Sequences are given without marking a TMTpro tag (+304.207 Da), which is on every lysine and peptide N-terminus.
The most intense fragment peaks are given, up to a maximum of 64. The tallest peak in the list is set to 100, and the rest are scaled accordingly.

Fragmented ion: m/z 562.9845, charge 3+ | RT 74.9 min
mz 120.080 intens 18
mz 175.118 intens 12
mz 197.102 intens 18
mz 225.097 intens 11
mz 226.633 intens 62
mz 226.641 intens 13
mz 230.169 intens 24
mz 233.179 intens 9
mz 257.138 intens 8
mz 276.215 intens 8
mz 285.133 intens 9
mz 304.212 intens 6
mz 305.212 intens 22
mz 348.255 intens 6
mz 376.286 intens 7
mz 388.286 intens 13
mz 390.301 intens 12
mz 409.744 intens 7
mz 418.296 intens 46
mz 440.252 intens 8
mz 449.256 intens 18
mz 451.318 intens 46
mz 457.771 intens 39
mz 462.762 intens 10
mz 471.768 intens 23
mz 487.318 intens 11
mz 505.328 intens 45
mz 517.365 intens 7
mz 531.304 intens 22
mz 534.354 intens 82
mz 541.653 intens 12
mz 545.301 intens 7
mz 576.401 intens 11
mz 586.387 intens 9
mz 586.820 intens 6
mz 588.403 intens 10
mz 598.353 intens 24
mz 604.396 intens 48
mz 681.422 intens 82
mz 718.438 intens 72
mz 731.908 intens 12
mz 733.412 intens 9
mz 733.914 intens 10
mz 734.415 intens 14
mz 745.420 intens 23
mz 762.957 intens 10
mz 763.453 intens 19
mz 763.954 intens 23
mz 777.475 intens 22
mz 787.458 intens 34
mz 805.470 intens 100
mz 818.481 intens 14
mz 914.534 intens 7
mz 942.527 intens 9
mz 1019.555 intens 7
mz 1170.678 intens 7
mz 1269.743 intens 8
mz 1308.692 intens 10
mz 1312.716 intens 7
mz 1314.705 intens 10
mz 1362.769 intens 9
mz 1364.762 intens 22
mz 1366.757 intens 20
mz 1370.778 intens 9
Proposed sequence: LSVNSHFM[Oxidation]K [99%]
Modifications: oxidation on M8; Chemical formula: C63[13C]14H125N15[15N]4O20S; Calculated monoisotopic mass: 1685.9420 Da; Protein: Acyl carrier protein, mitochondrial (Ndufab1, Q9CR21); Protein positions: 98-106; Organism: Mus musculus; Measured neutral mass: 1685.932 Da
Assignments: imm. F (120.08) | SH-CO internal (197.10) | SH internal (225.10) | HF-CO internal (257.14) | HF internal (285.13) | cleaved tag (305.21) | a(1) (390.30) | b(1) (418.30) | y(1) (451.32) | b(6)-H2O++ (462.76) | b(6)++ (471.77) | b(2)-H2O (487.32) | b(2) (505.33) | y(2)-CH4SO (534.35) | prec-CH4SO+++ (541.65) | b(7)++ (545.30) | a(3) (576.40) | b(3)-H2O (586.39) | y(2) (598.35) | b(3) (604.40) | y(3)-CH4SO (681.42) | b(4) (718.44) | y(3) (745.42) | a(5) (777.48) | b(5)-H2O (787.46) | b(5) (805.47) | y(4)-CH4SO (818.48) | a(6) (914.53) | b(6) (942.53) | y(6)-CH4SO (1019.56)

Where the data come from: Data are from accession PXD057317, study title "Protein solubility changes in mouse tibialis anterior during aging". The sample comes from Mus musculus. The protein sample was treated with trypsin for digestion. Fragmentation by HCD; spectra measured on Orbitrap Exploris 480.